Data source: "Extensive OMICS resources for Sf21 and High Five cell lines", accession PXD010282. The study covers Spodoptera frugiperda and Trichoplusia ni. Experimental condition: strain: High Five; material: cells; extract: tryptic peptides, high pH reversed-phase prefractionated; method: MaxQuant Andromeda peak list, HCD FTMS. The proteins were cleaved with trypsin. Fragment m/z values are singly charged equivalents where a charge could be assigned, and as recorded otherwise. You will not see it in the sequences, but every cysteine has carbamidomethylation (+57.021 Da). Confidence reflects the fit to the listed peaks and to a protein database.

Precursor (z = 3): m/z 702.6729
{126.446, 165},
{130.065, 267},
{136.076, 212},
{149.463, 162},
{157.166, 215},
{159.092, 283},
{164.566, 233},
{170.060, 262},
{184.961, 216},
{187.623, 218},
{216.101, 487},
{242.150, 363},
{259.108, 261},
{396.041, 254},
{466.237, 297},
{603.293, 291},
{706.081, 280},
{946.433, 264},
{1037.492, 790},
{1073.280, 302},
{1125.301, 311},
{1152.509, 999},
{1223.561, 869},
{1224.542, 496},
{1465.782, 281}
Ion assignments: 136.076 [Y immonium] | 159.092 [W immonium] | 242.150 [internal LGA] | 466.237 [y(4)] | 603.293 [y(5)] | 1037.492 [y(9)] | 1152.509 [y(10)] | 1223.561 [y(11)]
Top candidate: WEGGVLGALADGYDVHYGAR
Posterior probability: 90%
Runners-up: none
PTMs: none; Precursor error: +0.1 ppm; Matched intensity: 47%; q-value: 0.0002; Protein match: Caseinolytic peptidase B protein homolog isoform X1 (LOC118263359, A0A2H1WSK3); Residues: 570-589; Taxon: Spodoptera frugiperda; Order not shown by the fragments: W1-L9, G12-V15, Y17-R20